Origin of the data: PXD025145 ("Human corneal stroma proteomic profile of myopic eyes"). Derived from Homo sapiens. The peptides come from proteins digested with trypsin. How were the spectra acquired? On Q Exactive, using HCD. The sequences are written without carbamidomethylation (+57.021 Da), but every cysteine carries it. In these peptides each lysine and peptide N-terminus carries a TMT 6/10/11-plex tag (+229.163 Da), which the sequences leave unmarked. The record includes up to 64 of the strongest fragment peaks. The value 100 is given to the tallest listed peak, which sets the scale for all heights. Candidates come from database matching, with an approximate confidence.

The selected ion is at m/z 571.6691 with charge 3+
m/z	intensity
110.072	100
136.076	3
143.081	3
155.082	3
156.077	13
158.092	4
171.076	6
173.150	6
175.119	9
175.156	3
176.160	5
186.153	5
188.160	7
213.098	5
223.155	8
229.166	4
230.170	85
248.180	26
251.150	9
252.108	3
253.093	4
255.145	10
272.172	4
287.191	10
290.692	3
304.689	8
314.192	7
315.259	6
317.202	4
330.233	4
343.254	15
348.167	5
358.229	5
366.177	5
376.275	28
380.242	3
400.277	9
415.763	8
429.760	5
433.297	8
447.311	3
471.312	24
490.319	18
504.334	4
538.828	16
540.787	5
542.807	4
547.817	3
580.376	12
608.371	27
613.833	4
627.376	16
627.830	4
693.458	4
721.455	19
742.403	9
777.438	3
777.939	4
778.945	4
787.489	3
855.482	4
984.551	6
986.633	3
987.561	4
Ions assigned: 376.275 y1 +K; 490.319 y2 +N; 627.376 y3 +H; 314.192 y3²⁺; 742.403 y4 +D; 855.482 y5 +L; 343.254 b1 +L; 471.312 b2 +Q; 608.371 b3 +H; 304.689 b3²⁺; 721.455 b4 +L; 429.760 b5²⁺ +H; 315.259 a1; 580.376 a3; 693.458 a4; 223.155 int. HL-CO; 251.150 int. HL; 252.108 int. HN; 253.093 int. DH; 366.177 int. HLD; 110.072 imm(H); 230.170 cleaved tag
Peptide: LQHLHLDHNK
Confidence: 99%
Could also be: none close
PTMs: only the fixed ones
Elemental formula: C71[13C]8H127N21[15N]2O19
Monoisotopic mass: 1711.9888 Da
Precursor mass error: -1.9 ppm
Intensity explained: 63%
Bond coverage: 9 of 9
Taxon: Homo sapiens
Measured neutral mass: 1711.985 Da
Termini: one end was not made by the enzyme
Stretches of unproven order: none